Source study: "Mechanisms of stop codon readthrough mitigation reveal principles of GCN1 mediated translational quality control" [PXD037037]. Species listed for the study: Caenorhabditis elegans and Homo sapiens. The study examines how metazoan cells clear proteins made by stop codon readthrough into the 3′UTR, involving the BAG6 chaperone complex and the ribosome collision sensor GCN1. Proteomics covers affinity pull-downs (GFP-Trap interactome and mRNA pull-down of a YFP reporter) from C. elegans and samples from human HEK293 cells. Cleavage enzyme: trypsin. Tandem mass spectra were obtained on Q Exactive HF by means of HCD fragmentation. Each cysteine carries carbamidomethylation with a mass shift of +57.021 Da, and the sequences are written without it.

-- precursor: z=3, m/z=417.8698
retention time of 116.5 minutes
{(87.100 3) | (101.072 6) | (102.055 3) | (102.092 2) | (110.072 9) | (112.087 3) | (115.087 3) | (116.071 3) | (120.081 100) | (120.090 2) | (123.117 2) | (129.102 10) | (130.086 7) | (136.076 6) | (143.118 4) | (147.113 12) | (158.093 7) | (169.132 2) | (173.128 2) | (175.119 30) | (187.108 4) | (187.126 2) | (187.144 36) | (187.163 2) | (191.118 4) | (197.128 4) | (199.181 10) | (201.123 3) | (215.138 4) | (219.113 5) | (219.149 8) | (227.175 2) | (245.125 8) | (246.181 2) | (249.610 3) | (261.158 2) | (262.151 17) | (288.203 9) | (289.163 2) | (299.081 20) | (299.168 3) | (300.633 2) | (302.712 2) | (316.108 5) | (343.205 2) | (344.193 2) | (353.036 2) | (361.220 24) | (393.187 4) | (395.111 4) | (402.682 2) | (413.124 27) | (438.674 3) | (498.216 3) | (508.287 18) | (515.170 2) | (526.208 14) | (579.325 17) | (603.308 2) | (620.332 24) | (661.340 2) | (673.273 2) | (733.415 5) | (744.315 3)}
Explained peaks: {"175.119": "y1 +R", "262.151": "y2 +S", "361.220": "y3 +V", "508.287": "y4 +F", "579.325": "y5 +A", "413.124": "b3 +CHN[Deamidated]", "526.208": "b4 +L", "673.273": "b5 +F", "744.315": "b6 +A", "158.093": "y1-NH3", "245.125": "y2-NH3", "343.205": "y3-H2O", "344.193": "y3-NH3", "395.111": "b3-H2O", "498.216": "a4", "187.108": "internal-VS", "191.118": "internal-FA-CO", "219.113": "internal-FA", "261.158": "internal-LF", "110.072": "Imm-H", "112.087": "Imm-R-NH3", "120.081": "Imm-F"}
ID: CHN[Deamidated]LFAFVSR (0.70)
Observed mass: 1250.588 Da